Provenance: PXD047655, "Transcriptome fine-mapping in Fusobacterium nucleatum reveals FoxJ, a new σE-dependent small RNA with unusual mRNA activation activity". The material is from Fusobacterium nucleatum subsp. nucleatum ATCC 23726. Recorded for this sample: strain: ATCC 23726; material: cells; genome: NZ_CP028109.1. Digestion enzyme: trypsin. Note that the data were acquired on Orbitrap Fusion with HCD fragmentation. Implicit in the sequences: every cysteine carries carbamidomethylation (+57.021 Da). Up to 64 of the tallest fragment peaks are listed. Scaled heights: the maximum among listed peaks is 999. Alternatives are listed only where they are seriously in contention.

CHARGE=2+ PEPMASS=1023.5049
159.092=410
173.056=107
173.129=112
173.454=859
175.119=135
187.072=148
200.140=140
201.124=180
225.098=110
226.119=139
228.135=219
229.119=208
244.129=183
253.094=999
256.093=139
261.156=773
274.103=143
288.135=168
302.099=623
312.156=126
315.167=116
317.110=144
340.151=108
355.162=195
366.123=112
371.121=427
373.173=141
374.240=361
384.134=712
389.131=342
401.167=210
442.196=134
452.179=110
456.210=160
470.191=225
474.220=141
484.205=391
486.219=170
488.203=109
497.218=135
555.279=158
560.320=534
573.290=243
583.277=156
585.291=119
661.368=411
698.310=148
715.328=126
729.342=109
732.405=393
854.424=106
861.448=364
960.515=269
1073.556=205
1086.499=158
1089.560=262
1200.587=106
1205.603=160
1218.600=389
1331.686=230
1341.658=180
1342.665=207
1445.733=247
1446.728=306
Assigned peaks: 261.156: y2 | 374.240: y3 | 560.320: y4 | 661.368: y5 | 732.405: y6 | 861.448: y7 | 960.515: y8 | 1089.560: y9 | 1218.600: y10 | 1331.686: y11 | 1445.733: y12 | 401.167: b4 | 488.203: b5 | 715.328: b7 | 1086.499: b10 | 1200.587: y10-18 | 470.191: b5-18 | 583.277: b6-18 | 244.129: a3 | 373.173: a4 | 173.056: int N(deam)G | 173.129: int SI-28 | 187.072: int GE | 200.140: int IN-28 | 201.124: int SI | 228.135: int IN | 229.119: int EV | 256.093: int GES-18 | 274.103: int GES | 288.135: int TW | 302.099: int N(deam)GE | 315.167: int SIN | 389.131: int N(deam)GES | 486.219: int NLEE | 159.092: immonium W | 1446.728: y12 isotope
Ranked matches: {"VN(deam)GESINLEEVEATWLNK": "98%"}
PTMs: deamidation on N2
Elemental formula: C89H140N22O33
Calculated monoisotopic mass: 2044.9953 Da
Explained intensity: 58%
Bonds covered: 13 of 17
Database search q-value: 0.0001
Organism: Fusobacterium nucleatum
Precursor neutral mass: 2044.995 Da